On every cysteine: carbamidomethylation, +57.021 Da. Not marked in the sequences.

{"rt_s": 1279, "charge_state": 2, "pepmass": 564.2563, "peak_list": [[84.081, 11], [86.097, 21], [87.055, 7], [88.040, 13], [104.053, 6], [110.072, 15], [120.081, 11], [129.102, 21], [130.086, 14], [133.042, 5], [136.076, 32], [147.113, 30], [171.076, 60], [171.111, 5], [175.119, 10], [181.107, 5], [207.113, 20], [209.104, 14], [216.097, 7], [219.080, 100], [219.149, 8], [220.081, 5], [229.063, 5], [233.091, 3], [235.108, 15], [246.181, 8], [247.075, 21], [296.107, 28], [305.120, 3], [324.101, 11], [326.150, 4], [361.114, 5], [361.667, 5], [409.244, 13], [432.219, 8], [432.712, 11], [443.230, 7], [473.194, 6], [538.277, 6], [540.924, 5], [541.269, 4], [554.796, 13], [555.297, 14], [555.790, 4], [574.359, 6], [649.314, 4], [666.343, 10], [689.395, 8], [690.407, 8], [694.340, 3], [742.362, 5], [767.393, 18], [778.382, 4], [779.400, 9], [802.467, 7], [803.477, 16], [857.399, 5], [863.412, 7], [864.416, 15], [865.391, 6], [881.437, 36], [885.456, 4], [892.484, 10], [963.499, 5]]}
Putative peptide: DMNTQEYVK
Assignment confidence: 0.99
Molecular formula: C47H74N12O18S
Precursor error: +1.4 ppm
Bond coverage: 6 of 8
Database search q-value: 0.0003
Taxon: Psylliodes chrysocephalus
Measured neutral mass: 1126.498 Da
Residues the ladder does not order: D1-M2, Q5-E6
Labelled peaks: [(219.08, "a2"), (881.44, "y7"), (136.08, "Imm-Y"), (147.11, "y1"), (129.10, "y1-H2O"), (247.08, "b2"), (767.39, "y6"), (864.42, "y7-NH3"), (130.09, "y1-NH3"), (88.04, "a1"), (409.24, "y3"), (84.08, "Imm-K-NH3"), (432.71, "y7-NH3++"), (666.34, "y5"), (246.18, "y2"), (432.22, "y7-H2O++"), (87.06, "Imm-N"), (216.10, "int. NT"), (104.05, "Imm-M"), (229.06, "b2-H2O"), (361.11, "b3"), (649.31, "y5-NH3")]

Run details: The sample derives from Psylliodes chrysocephalus. Experimental condition: material: whole body, adult females (pool of 4). Digestion enzyme: trypsin. Setup: Q Exactive, HCD.